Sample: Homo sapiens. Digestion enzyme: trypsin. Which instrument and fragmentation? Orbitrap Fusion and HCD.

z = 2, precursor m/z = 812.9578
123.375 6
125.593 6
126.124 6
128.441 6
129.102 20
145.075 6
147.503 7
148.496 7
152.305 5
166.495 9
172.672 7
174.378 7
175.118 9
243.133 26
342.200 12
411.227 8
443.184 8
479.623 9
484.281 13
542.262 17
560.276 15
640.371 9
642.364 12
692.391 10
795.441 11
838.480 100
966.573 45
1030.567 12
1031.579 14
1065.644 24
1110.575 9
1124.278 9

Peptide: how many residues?
Length: 15 residues.

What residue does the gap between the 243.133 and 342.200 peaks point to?
A difference of 99.067 is observed; it matches valine (V), residue mass 99.068.

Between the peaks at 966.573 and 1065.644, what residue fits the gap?
gap=99.071; residue=valine (V); residue mass=99.068

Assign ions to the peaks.
  175.118 y1 +R
  640.371 y6
  838.480 y8 +PT
  966.573 y9 +K
  1065.644 y10 +V
  642.364 y12^2 +SM
  243.133 b2 +LE
  342.200 b3 +V
  560.276 b5 +SM
  411.227 b4-H2O
  542.262 b5-H2O

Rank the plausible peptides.
  LEVSMVKPTPGLTPR 0.99

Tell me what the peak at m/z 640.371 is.
Peak at m/z 640.371, assigned y6: the last 6 residues (PGLTPR), charge 1+.

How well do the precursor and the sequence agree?
Compared with the calculated m/z (812.9582), the error amounts to -0.5 ppm.

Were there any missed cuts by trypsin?
No.

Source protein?
Borealin (CDCA8, Q53HL2), residues 177 to 191.